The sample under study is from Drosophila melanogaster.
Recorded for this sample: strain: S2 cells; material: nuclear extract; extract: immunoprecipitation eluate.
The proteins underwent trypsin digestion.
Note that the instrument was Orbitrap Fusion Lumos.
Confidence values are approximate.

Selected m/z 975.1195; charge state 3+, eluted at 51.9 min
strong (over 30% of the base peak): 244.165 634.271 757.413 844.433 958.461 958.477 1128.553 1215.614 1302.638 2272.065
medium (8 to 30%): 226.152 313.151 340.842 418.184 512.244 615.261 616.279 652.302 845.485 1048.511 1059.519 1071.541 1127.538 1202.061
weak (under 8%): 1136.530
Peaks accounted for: {"y2": 244.17, "y7": 757.41, "y8": 844.43, "y9": 958.48, "y12": 1215.61, "y13": 1302.64, "y22": 2272.07, "y22++": 1136.53, "b7": 652.30, "b11": 1048.51, "y22-H2O++": 1127.54, "b4-H2O": 313.15, "b7-H2O": 634.27}
Proposed sequence: SGSVSSFPDALDENNTSSGLNSPTDSLPK (confidence 90%)
Modified residues: none
Molecular formula: C121H191N33O51
Monoisotopic mass: 2922.3367 Da
Precursor error: +0.0 ppm
Bond coverage: 8 of 28
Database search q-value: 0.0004
Precursor neutral mass: 2922.337 Da